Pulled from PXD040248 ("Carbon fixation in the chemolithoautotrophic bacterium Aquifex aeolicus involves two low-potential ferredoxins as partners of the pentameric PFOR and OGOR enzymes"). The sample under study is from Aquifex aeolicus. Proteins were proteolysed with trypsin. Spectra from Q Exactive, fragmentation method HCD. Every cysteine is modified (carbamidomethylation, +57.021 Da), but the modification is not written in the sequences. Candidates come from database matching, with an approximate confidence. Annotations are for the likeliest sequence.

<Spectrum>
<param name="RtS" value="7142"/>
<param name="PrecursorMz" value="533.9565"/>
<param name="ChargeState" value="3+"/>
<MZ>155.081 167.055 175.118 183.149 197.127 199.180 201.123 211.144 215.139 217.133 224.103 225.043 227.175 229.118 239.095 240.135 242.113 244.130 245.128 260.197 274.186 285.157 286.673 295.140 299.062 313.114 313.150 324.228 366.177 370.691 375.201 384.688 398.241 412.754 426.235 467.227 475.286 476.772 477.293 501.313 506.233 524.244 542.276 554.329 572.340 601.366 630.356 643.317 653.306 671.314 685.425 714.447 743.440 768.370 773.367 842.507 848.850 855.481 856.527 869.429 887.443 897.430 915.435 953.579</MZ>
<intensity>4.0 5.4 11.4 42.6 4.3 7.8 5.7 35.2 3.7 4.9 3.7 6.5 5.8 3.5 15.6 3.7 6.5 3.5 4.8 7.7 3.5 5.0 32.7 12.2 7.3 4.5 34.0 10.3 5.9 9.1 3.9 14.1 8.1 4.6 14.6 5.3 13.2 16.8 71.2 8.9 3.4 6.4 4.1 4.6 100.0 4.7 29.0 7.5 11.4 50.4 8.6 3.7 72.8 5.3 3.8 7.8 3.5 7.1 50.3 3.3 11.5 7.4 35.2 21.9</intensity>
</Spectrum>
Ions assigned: 260.197 (y2), 475.286 (y5), 572.340 (y6), 286.673 (y6^2), 685.425 (y7), 229.118 (b2), 366.177 (b3), 467.227 (b4), 524.244 (b5), 671.314 (b6), 768.370 (b7), 384.688 (b7^2), 915.435 (b8), 554.329 (y6-18), 506.233 (b5-18), 653.306 (b6-18), 897.430 (b8-18), 201.123 (a2), 643.317 (a6), 887.443 (a8), 224.103 (internal PGS-18), 242.113 (internal PGS), 313.150 (internal PGSA), 426.235 (internal PGSAI)
Candidate peptides:
1. EVHTGFPFIPGSAIK (99%)
Molecular formula: C76H114N18O20
Monoisotopic mass: 1598.8457 Da
Intensity explained: 43%
Bond coverage: 10 of 14
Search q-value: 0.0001
Source protein: CRISPR type III-associated protein domain-containing protein (aq_385, O66706)
Observed mass: 1598.848 Da